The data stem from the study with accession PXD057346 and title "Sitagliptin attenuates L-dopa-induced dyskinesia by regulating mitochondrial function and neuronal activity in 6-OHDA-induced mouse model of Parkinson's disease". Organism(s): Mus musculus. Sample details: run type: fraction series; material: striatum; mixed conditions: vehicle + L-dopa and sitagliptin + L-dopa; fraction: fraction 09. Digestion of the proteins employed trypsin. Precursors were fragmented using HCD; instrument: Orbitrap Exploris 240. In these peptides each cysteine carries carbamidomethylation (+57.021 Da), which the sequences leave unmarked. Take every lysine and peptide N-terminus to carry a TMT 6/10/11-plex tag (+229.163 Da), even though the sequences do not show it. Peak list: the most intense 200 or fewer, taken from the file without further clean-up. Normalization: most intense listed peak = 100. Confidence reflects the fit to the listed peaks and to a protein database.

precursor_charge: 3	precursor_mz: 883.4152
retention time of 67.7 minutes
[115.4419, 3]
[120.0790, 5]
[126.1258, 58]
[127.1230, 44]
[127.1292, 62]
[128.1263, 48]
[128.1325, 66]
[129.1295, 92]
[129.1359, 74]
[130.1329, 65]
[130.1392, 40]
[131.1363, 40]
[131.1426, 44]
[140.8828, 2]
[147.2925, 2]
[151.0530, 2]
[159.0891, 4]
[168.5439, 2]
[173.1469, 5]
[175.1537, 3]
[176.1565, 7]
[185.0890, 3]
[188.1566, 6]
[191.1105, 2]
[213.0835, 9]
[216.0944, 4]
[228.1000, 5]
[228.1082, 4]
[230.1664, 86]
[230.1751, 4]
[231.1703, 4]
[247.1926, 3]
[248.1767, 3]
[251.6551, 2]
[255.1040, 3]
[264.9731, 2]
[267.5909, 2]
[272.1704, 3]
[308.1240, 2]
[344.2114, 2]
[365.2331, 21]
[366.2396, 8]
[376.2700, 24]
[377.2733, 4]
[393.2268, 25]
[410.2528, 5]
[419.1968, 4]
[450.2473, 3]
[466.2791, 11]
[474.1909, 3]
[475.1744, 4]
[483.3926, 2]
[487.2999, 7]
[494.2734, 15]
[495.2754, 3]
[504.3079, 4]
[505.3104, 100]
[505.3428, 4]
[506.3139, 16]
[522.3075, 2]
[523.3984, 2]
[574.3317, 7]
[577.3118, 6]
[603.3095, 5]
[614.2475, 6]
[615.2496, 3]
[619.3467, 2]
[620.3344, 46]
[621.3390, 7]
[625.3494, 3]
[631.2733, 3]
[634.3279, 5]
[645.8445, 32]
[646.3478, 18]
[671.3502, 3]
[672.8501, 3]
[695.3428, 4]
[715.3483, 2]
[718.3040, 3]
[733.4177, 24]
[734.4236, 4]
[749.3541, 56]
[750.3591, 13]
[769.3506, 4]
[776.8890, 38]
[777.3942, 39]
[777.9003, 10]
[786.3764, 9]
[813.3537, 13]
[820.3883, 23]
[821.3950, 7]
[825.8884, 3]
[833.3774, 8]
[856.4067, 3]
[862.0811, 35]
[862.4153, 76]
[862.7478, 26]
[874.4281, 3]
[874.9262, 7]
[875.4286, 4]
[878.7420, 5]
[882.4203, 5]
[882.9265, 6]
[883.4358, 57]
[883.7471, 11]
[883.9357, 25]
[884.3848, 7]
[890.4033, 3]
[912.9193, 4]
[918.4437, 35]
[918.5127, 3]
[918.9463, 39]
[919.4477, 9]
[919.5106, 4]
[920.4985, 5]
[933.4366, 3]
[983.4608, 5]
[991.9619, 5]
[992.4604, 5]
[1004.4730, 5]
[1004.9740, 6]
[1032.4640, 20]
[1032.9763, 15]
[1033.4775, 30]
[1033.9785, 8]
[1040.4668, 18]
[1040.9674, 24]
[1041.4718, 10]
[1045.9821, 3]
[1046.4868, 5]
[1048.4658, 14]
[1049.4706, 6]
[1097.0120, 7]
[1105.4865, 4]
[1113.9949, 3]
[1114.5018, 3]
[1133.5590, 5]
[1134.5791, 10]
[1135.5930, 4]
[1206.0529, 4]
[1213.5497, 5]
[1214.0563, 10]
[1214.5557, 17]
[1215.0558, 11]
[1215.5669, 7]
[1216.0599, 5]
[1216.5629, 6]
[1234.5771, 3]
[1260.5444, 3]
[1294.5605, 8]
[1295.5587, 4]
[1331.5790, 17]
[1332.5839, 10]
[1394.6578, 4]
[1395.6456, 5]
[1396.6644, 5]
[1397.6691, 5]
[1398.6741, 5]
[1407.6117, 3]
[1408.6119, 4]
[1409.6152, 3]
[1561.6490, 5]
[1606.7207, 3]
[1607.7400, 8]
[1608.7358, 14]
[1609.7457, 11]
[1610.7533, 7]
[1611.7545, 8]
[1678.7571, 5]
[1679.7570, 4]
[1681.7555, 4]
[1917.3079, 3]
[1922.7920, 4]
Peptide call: YTM(ox)GDAPDFDRSQWLN(deam)EK
Confidence in the match: very strong
Modified residues: oxidation on M3 and deamidation on N16
Elemental formula: C111[13C]8H176N26[15N]2O38S
Share of listed intensity explained: 69%
Bonds covered: 11 of 17
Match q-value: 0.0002
Residues the ladder does not order: G4-D5, A6-D8, F9-D10, S12-W14
Ions assigned: 120.0790 [imm. F]; 126.1258 [tag reporter]; 127.1230 [tag reporter]; 127.1292 [tag reporter]; 128.1263 [tag reporter]; 128.1325 [tag reporter]; 129.1295 [tag reporter]; 129.1359 [tag reporter]; 130.1329 [tag reporter]; 130.1392 [tag reporter]; 131.1363 [tag reporter]; 131.1426 [tag reporter]; 159.0891 [imm. W]; 230.1664 [tag ion]; 231.1703 [tag ion isotope]; 365.2331 [a1]; 366.2396 [a1 isotope]; 376.2700 [y1]; 377.2733 [y1 isotope]; 393.2268 [b1]; 419.1968 [internal FDR]; 466.2791 [a2]; 475.1744 [internal PDFD]; 487.2999 [y2-H2O]; 494.2734 [b2]; 495.2754 [b2 isotope]; 505.3104 [y2]; 506.3139 [y2 isotope]; 577.3118 [b3-CH4SO]; 603.3095 [y3-NH3]; 620.3344 [y3]; 621.3390 [y3 isotope]; 631.2733 [internal PDFDR]; 634.3279 [b4-CH4SO]; 645.8445 [y8++]; 646.3478 [y8++ isotope]; 718.3040 [internal PDFDRS]; 733.4177 [y4]; 734.4236 [y4 isotope]; 749.3541 [b5-CH4SO]; 750.3591 [b5-CH4SO isotope]; 776.8890 [y10++]; 777.3942 [y10++ isotope]; 777.9003 [y10++ 2nd isotope]; 813.3537 [b5]; 820.3883 [b6-CH4SO]; 821.3950 [b6-CH4SO isotope]; 825.8884 [y11-NH3++]; 862.0811 [parent-CH4SO+++]; 862.4153 [parent-CH4SO+++ isotope]; 862.7478 [parent-CH4SO+++ 2nd isotope]; 918.4437 [y13++]; 918.9463 [y13++ isotope]; 919.4477 [y13++ 2nd isotope]; 1004.4730 [y15++]; 1004.9740 [y15++ isotope]; 1032.4640 [b8-CH4SO]; 1134.5791 [y7]; 1294.5605 [b10-CH4SO]; 1295.5587 [b10-CH4SO isotope]